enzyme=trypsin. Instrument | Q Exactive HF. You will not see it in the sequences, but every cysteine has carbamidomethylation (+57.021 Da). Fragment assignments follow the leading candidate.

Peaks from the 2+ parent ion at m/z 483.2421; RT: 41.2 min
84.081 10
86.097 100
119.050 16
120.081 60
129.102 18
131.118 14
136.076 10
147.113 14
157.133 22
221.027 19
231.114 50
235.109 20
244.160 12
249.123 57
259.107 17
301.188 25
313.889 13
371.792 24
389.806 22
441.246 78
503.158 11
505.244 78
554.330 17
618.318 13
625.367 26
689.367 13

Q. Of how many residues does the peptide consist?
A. Peptide length = 9 residues.

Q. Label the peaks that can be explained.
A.
mz,ion
84.081,imm. K-NH3
86.097,imm. L/I
120.081,imm. F
129.102,y1-H2O+
147.113,y1+
249.123,a2+
259.107,b2-H2O+
301.188,y3+
441.246,y5-CH4SO+
505.244,y5+
554.330,y6-CH4SO+
618.318,y6+
625.367,y7-CH4SO+
689.367,y7+

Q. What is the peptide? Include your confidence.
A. EFAIGM[Oxidation]GPK
Chance of being right: 99%

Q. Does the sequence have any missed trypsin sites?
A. None were missed.

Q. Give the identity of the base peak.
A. At m/z 86.097 the ion is imm. L/I, which denotes the immonium ion of leucine or isoleucine.